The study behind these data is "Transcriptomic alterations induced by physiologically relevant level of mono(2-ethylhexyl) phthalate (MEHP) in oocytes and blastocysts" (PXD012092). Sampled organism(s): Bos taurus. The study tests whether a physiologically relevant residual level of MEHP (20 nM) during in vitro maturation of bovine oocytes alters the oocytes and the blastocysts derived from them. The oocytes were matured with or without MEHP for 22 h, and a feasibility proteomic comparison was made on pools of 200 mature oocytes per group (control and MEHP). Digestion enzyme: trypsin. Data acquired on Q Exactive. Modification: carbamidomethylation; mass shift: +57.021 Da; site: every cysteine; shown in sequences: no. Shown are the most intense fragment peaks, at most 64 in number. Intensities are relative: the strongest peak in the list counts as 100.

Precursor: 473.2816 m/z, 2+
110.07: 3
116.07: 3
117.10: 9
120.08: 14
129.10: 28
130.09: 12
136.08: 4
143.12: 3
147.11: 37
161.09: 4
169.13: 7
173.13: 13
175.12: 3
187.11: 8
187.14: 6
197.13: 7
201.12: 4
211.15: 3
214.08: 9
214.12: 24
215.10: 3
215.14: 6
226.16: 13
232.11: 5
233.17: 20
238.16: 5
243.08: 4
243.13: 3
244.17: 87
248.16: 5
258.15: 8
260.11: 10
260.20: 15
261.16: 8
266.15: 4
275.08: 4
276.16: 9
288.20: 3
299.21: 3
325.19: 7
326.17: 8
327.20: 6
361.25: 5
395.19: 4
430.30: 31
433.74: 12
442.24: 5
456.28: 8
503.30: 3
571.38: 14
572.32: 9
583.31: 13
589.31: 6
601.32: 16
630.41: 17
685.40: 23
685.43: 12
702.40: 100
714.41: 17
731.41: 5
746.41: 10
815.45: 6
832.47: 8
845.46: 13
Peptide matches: {"LFLGRDPK": "99%"}
Molecular formula: C44H72N12O11; Error: +4.5 ppm; Matched intensity: 47%; Bonds covered: 5 of 7; Source protein: Thimet oligopeptidase (THOP1, Q1JPJ8); Residues: 660-667; Species: Bos taurus; Neutral mass: 944.549 Da; Order taken from the database: G4-D6
Fragment assignments: y1 (147.11) | y2 (244.17) | y5 (572.32) | y6 (685.40) | y7 (832.47) | b2 (261.16) | b6 (702.40) | y1-H2O (129.10) | y1-NH3 (130.09) | y2-H2O (226.16) | a2 (233.17) | int LGRD (442.24) | imm F (120.08)